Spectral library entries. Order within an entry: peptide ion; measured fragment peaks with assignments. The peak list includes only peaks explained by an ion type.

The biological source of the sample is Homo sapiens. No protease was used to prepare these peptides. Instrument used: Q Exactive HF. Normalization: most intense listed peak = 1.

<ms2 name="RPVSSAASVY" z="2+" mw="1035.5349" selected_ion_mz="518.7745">
<masses>72.0815 136.0758 159.1129 182.0813 187.1078 281.1494 290.6634 299.6689 527.2929 598.3317 641.3700 669.3688 728.4023 738.3899 756.3998 827.4737 855.4692</masses>
<heights>0.60 0.18 0.05 0.38 0.04 0.06 0.05 0.03 0.04 0.14 0.02 0.19 0.07 1.00 0.63 0.36 0.27</heights>
<assignment>"imm. V" "imm. Y" "internal VS-CO" "y1+" "internal VS" "y2+" "b6-H2O++" "b6++" "b5+" "b6+" "a7+" "b7+" "a8+" "b8-H2O+" "b8+" "a9+" "b9+"</assignment>
</ms2>
Confidence: confident, 99%

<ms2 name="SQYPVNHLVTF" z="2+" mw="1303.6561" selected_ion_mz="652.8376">
<masses>101.0717 120.0814 136.0761 166.0869 199.0720 201.1235 216.0985 251.1504 267.1346 365.1929 379.1623 448.2325 464.2628 561.3176 660.3852 826.3881 908.5062 926.5102 939.4677 1038.5415 1089.5759</masses>
<heights>0.02 0.09 0.18 0.17 0.08 0.02 1.00 0.03 0.27 0.03 0.14 0.05 0.05 0.25 0.26 0.04 0.06 0.23 0.05 0.16 0.20</heights>
<assignment>"imm. Q" "imm. F" "imm. Y" "y1+" "b2-NH3+" "internal VT" "b2+" "internal HL" "y2+" "internal NHL" "b3+" "internal PVNH" "internal VNHL" "internal PVNHL" "internal PVNHLV" "b7+" "y8-H2O+" "y8+" "b8+" "b9+" "y9+"</assignment>
</ms2>
Confidence: confident, 99%